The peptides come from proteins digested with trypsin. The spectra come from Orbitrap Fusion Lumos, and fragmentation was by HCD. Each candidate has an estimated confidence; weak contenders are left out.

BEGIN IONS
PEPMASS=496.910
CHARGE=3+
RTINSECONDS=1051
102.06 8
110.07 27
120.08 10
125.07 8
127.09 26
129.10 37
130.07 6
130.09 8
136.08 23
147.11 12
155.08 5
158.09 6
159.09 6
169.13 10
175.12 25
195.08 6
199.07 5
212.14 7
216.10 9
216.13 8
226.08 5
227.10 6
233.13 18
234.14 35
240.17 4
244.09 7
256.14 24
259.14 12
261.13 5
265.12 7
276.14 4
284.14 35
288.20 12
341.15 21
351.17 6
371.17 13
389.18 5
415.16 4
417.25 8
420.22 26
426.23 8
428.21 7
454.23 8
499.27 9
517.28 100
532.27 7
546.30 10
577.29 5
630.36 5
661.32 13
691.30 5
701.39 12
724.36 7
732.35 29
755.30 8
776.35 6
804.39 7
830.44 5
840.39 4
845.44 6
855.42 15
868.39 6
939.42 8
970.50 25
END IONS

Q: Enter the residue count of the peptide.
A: Number of residues: 12.

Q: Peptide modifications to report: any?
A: Yes, the peptide bears oxidation on M3.

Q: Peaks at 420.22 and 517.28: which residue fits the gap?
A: The gap equals 97.06 and corresponds to proline (P), which has a residue mass of 97.05.

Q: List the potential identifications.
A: NEM[Oxidation]KPENIPWSK
Estimated probability: 0.99

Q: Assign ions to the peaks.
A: {"147.11": "y1+", "234.14": "y2+", "420.22": "y3+", "517.28": "y4+", "259.14": "y4++", "630.36": "y5+", "970.50": "y8+", "244.09": "b2+", "129.10": "y1-H2O+", "130.09": "y1-NH3+", "216.13": "y2-H2O+", "499.27": "y4-H2O+", "226.08": "b2-H2O+", "216.10": "a2+", "341.15": "internal-PEN", "371.17": "internal-PWS", "454.23": "internal-PENI", "102.06": "immonium E", "159.09": "immonium W"}